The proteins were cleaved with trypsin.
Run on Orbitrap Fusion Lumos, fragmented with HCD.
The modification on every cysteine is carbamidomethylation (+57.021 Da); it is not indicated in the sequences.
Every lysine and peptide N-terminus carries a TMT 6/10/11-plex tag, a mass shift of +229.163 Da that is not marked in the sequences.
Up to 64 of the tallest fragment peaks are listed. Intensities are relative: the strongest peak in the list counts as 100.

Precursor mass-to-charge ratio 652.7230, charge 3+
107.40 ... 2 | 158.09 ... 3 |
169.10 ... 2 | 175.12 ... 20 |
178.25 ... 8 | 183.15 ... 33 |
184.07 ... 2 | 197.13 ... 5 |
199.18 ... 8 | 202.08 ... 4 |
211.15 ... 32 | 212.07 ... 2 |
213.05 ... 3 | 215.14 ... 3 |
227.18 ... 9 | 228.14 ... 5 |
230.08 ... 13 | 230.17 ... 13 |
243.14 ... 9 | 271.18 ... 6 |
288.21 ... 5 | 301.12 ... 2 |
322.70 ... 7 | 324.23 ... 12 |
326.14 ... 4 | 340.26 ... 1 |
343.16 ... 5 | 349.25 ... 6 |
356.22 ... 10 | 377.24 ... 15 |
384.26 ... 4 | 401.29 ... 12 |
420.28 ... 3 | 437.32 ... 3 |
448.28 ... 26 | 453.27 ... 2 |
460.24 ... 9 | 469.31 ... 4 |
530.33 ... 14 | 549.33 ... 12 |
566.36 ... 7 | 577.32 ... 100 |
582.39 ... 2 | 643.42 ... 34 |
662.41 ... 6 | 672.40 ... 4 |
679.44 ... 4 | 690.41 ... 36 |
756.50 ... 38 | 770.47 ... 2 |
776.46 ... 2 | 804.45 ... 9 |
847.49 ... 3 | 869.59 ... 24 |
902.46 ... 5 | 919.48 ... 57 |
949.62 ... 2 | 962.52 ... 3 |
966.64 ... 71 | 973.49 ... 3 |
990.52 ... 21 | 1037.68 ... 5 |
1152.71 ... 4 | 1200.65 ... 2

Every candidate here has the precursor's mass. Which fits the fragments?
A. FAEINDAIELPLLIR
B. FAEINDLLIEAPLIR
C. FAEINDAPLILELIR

FAEINDAPLILELIR, option C. Match counts for b and y ions: 13 for A, 11 for B and 18 for C.

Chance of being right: 0.99
Annotation:
175.12 y1
288.21 y2
401.29 y3
530.33 y4
643.42 y5
756.50 y6
869.59 y7
966.64 y8
1037.68 y9
1152.71 y10
377.24 b1
448.28 b2
577.32 b3
690.41 b4
804.45 b5
919.48 b6
990.52 b7
1200.65 b9
158.09 y1-NH3
271.18 y2-NH3
384.26 y3-NH3
949.62 y8-NH3
672.40 b4-H2O
902.46 b6-NH3
973.49 b7-NH3
349.25 a1
420.28 a2
549.33 a3
662.41 a4
776.46 a5
962.52 a7
169.10 internal AP
183.15 internal PL-CO
199.18 internal LI-CO
202.08 internal ND-CO
211.15 internal PL
215.14 internal EI-CO
227.18 internal LI
228.14 internal IN
230.08 internal ND
243.14 internal EI
301.12 internal NDA
324.23 internal PLI
340.26 internal LIL
343.16 internal IND
356.22 internal ILE
437.32 internal PLIL
469.31 internal LILE
566.36 internal PLILE
679.44 internal PLILEL
230.17 intact tag